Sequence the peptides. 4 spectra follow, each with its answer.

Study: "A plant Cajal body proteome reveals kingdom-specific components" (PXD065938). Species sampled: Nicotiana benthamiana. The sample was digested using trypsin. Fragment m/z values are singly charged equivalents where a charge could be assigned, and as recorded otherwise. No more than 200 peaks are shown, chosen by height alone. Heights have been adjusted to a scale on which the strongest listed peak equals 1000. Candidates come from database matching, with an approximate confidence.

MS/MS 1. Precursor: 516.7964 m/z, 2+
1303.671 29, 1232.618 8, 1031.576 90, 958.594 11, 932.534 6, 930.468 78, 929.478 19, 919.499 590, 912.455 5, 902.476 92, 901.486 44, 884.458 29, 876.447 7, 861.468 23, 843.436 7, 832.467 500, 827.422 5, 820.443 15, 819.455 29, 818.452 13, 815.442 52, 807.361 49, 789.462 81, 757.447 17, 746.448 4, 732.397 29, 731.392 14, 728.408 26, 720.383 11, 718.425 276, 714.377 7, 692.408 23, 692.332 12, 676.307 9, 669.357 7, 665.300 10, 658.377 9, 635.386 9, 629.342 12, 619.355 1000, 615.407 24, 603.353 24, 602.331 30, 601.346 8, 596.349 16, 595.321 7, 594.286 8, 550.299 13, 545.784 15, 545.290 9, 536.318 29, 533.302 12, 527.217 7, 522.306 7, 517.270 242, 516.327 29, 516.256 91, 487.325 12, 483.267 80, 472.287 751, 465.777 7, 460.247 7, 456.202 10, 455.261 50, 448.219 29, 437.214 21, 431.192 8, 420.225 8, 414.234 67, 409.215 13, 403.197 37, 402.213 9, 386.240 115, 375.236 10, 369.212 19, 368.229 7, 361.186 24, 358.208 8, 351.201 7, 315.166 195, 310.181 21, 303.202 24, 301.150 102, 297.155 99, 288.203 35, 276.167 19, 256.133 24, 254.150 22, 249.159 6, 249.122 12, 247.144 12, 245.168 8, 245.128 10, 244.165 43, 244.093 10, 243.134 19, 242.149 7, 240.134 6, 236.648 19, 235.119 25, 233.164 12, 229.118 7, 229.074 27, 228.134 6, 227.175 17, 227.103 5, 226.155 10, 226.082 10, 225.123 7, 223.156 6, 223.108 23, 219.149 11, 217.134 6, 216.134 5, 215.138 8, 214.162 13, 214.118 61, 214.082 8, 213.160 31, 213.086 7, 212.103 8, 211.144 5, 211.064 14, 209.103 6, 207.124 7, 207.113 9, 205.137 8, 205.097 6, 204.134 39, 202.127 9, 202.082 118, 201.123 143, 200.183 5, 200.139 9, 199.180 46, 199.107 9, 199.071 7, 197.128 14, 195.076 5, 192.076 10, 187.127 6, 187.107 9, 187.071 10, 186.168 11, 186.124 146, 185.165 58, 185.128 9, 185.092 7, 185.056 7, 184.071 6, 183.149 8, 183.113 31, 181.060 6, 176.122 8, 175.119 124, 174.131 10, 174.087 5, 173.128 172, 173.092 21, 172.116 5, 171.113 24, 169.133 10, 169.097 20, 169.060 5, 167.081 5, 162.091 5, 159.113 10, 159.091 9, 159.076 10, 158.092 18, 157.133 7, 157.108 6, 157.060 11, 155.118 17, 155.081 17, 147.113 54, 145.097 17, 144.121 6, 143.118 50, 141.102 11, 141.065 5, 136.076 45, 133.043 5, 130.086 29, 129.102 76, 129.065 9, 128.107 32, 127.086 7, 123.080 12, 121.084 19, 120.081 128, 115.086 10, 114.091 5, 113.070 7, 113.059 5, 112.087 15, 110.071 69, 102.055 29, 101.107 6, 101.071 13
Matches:
1. ISNVFPVTR	99%
Calculated mass: 1031.5764 Da; Error: +1.8 ppm; Order not shown by the fragments: none
Fragment annotation:
619.355	y(5)
472.287	y(4)
919.499	y(8)
832.467	y(7)
718.425	y(6)
315.166	b(3)
173.128	a(2)
186.124	int. NV-CO
201.123	b(2)
120.081	immonium F
175.119	y(1)
202.082	int. SN
386.240	a(4)
301.150	int. SNV
297.155	b(3)-H2O
902.476	y(8)-NH3
414.234	b(4)
214.118	int. NV
815.442	y(7)-NH3
455.261	y(4)-NH3
901.486	y(8)-H2O
183.113	b(2)-H2O
602.331	y(5)-NH3
448.219	int. SNVF
361.186	int. NVF
310.181	y(5)++
276.167	y(2)
236.648	y(4)++
121.084	immonium F isotope
158.092	y(1)-NH3
112.087	immonium R-NH3
197.128	int. PV
247.144	int. VF
219.149	int. VF-CO
245.128	int. FP
174.131	a(2) isotope
375.236	y(3)
169.133	int. PV-CO
202.127	b(2) isotope
601.346	y(5)-H2O
176.122	y(1) isotope
358.208	y(3)-NH3
351.201	y(6)-NH3++
184.071	int. SN-H2O
228.134	y(4)-NH3++
217.134	int. FP-CO
157.108	y(1)-H2O
174.087	int. SN-CO

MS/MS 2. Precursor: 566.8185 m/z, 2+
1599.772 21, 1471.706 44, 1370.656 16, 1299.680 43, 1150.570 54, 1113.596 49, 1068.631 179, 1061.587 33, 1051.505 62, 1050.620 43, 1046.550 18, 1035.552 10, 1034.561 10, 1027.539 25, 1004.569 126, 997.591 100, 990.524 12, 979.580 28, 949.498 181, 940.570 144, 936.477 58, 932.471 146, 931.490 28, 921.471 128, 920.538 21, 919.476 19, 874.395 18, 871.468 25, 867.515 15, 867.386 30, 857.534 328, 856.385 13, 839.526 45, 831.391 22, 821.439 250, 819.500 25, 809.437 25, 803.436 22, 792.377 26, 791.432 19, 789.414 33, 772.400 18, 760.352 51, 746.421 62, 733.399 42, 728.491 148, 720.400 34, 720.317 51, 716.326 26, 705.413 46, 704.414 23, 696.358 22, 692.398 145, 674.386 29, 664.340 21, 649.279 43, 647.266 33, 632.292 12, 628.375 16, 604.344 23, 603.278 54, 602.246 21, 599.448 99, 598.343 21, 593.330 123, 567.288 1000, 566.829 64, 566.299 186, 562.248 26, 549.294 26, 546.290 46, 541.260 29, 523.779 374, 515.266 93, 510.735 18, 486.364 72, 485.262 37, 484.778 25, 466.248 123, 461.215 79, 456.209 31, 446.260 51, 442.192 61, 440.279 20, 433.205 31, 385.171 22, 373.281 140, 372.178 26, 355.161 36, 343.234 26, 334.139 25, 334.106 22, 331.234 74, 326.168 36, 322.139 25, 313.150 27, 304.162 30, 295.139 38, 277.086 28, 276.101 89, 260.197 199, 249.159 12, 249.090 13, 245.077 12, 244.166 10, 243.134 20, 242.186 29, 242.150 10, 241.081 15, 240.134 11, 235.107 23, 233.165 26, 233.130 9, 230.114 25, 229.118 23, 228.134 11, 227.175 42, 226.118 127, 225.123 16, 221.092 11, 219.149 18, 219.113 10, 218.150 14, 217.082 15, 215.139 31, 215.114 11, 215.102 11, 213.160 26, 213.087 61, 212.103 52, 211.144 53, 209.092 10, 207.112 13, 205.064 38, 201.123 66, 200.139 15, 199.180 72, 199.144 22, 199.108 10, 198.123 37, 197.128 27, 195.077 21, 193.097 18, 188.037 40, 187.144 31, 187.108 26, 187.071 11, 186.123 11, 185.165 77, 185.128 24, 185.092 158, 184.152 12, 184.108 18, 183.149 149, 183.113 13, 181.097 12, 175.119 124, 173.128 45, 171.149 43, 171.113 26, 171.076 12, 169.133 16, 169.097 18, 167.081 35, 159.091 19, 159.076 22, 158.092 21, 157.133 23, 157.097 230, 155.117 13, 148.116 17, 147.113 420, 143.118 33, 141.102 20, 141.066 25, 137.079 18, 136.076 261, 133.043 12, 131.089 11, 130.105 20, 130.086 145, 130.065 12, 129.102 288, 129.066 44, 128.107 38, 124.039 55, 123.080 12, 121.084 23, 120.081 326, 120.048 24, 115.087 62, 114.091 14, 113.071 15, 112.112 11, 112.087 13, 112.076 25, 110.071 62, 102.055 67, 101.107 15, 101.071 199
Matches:
1. AGM[Oxidation]EELIILK	99%
Calculated mass: 1131.6209 Da; Error: +1.3 ppm; Order not shown by the fragments: none
Fragment annotation:
147.113	y(1)
857.534	y(7)
129.102	y(1)-H2O
101.071	a(2)
260.197	y(2)
728.491	y(6)
130.086	y(1)-NH3
940.570	y(8)-CH4SO
373.281	y(3)
1004.569	y(8)
997.591	y(9)-CH4SO
599.448	y(5)
276.101	b(3)
486.364	y(4)
102.055	immonium E
212.103	b(3)-CH4SO
760.352	b(7)
839.526	y(7)-H2O
129.066	b(2)
485.262	int. EELI
1061.587	y(9)
647.266	b(6)
242.186	y(2)-H2O
372.178	int. EEL
809.437	b(8)-CH4SO
696.358	b(7)-CH4SO
334.106	int. GM[Oxidation]E
130.105	y(1)-H2O isotope
148.116	y(1) isotope
101.107	immonium K
131.089	y(1)-NH3 isotope

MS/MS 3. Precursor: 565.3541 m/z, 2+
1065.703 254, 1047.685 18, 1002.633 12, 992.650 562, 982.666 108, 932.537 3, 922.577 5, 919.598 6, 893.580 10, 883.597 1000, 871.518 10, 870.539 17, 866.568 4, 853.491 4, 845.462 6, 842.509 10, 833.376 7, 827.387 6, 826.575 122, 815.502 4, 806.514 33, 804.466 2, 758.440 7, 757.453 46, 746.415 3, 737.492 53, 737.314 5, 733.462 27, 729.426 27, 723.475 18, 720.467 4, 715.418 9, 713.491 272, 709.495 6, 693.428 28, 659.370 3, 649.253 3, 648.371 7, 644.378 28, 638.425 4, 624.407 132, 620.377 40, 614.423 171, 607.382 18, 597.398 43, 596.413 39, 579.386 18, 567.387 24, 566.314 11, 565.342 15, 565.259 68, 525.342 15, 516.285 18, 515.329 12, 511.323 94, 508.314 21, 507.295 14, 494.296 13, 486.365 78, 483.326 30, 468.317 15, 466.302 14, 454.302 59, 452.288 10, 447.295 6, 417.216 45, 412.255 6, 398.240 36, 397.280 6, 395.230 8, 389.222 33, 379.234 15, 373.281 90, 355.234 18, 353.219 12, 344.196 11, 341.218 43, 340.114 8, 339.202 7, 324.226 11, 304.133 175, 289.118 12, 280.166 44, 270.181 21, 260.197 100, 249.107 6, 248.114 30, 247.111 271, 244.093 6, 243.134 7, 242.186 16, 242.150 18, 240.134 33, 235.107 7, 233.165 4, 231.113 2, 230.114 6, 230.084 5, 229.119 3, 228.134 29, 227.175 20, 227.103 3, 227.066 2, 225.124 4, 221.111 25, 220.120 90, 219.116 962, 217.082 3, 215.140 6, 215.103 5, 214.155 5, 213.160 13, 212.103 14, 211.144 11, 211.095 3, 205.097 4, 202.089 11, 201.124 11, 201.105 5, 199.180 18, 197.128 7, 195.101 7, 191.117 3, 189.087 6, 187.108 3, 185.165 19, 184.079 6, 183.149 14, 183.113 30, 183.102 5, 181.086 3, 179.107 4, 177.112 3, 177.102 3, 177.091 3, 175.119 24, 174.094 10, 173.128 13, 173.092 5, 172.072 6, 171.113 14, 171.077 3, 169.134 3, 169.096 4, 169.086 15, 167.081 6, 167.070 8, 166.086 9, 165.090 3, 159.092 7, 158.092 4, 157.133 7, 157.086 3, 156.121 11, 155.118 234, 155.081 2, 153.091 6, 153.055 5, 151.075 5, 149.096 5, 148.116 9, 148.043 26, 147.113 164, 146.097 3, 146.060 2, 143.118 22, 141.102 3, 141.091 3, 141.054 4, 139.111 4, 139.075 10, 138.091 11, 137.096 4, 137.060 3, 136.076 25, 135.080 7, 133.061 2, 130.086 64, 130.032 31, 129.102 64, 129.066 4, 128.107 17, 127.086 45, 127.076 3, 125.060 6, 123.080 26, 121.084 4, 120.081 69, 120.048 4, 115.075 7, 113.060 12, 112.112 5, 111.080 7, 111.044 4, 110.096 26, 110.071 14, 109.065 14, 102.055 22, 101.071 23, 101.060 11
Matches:
1. M[Oxidation]VGLVQLLIK	99%
Calculated mass: 1128.6941 Da; Error: -0.4 ppm; Order not shown by the fragments: none
Fragment annotation:
883.597	y(8)
219.116	a(2)
713.491	y(6)
247.111	b(2)
304.133	b(3)
614.423	y(5)
147.113	y(1)
826.575	y(7)
982.666	y(9)
260.197	y(2)
220.120	a(2) isotope
373.281	y(3)
486.365	y(4)
129.102	y(1)-H2O
130.086	y(1)-NH3
454.302	int. LVQL
417.216	b(4)
341.218	int. LVQ
597.398	y(5)-NH3
398.240	int. GLVQ
806.514	b(8)-CH4SO
389.222	a(4)
240.134	b(3)-CH4SO
183.113	b(2)-CH4SO
248.114	b(2) isotope
483.326	y(9)-NH3++
228.134	int. VQ
693.428	b(7)-CH4SO
101.071	immonium Q
143.118	int. GL-CO
270.181	int. VGL
227.175	int. LL
185.165	int. LV-CO
355.234	int. QLL
242.150	int. QL
199.180	int. LL-CO
516.285	b(5)
242.186	y(2)-H2O
468.317	int. QLLI
171.113	int. GL
213.160	int. LV
353.219	b(4)-CH4SO
452.288	b(5)-CH4SO
148.116	y(1) isotope
919.598	b(9)-CH4SO
214.155	int. QL-CO
853.491	b(8)-NH3
120.048	a(1)
866.568	y(8)-NH3

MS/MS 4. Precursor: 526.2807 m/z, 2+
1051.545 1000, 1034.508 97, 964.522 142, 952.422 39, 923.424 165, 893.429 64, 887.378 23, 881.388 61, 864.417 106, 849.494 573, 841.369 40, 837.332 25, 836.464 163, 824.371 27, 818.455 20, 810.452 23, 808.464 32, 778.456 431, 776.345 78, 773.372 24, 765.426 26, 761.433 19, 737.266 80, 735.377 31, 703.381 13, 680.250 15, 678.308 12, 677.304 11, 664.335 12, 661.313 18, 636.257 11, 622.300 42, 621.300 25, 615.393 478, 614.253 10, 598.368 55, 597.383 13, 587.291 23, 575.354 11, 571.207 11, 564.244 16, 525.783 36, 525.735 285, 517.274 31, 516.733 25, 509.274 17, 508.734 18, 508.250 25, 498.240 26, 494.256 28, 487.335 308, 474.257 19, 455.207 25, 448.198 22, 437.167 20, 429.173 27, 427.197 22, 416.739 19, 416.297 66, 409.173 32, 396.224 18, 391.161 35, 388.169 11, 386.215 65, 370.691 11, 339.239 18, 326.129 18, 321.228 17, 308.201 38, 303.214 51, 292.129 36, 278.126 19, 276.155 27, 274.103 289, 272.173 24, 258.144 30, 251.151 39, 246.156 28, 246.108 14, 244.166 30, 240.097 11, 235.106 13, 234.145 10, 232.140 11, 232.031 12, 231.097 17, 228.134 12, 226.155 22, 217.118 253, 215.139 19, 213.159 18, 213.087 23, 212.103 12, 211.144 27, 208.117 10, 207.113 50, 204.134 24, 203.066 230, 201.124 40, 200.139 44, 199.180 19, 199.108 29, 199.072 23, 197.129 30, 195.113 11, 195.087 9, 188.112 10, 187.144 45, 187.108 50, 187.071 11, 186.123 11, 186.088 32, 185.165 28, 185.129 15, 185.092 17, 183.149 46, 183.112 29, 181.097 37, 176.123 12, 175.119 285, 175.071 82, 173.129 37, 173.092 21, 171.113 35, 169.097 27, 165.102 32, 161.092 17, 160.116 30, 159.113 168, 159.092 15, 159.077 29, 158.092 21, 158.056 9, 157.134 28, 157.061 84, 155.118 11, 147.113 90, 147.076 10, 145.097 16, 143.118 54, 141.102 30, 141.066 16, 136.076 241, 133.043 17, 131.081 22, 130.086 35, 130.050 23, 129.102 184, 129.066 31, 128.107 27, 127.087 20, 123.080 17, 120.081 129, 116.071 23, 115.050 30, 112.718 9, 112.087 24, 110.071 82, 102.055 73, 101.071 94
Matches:
1. SDAYQALKR	99%
Calculated mass: 1050.5458 Da; Error: +1.0 ppm; Order not shown by the fragments: none
Fragment annotation:
1051.545	p
849.494	y(7)
615.393	y(5)
778.456	y(6)
487.335	y(4)
274.103	b(3)
175.119	y(1)
136.076	immonium Y
203.066	b(2)
964.522	y(8)
101.071	immonium Q
175.071	a(2)
416.297	y(3)
598.368	y(5)-NH3
303.214	y(2)
308.201	y(5)++
409.173	a(4)
517.274	p-H2O++
112.087	immonium R-NH3
158.092	y(1)-NH3
437.167	b(4)
416.739	y(7)-NH3++
761.433	y(6)-NH3
246.108	a(3)
176.123	y(1) isotope
636.257	b(6)